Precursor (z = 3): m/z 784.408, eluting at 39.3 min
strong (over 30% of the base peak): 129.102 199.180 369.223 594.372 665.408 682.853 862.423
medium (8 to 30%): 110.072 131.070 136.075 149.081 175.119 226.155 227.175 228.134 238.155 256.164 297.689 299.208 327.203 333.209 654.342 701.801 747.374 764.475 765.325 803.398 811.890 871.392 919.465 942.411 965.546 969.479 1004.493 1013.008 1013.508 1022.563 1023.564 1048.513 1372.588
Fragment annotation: {"175.119": "y1 +R", "369.223": "y3 +PP", "594.372": "y5 +PK", "297.689": "y5 2+", "665.408": "y6 +A", "333.209": "y6 2+", "764.475": "y7 +V", "965.546": "y10 +GGS", "1022.563": "y11 +G", "654.342": "y16 2+", "682.853": "y17 2+ +G", "747.374": "y18 2+ +E", "811.890": "y19 2+ +E", "862.423": "y20 2+ +T", "969.479": "y22 2+ +TL", "1013.008": "y23 2+ +S", "1048.513": "y24 2+ +A", "256.164": "b2 +K[+27.9949]V", "327.203": "b3 +A", "803.398": "y19-NH3 2+", "1004.493": "y23-NH3 2+", "238.155": "b2-H2O", "129.102": "a1", "299.208": "a3", "226.155": "internal-PK", "1013.508": "y23 2+ 13C", "1023.564": "y11 13C"}
Ranking:
  K[+27.9949]VASTLTEEGGGGGGGGGSVAPKPPR (confidence 60%)
  [+27.9949]-KVASTLTEEGGGGGGGGGSVAPKPPR (confidence 25%)
  something unlisted (confidence 15%)
These differ only in where the modification sits.

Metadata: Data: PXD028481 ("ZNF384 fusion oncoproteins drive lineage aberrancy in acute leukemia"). The sample was prepared from Homo sapiens. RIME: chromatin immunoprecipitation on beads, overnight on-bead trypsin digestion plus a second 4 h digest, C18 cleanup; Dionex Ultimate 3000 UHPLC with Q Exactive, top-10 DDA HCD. Proteins were subjected to digestion with trypsin. Fragmentation: HCD; instrument: Q Exactive.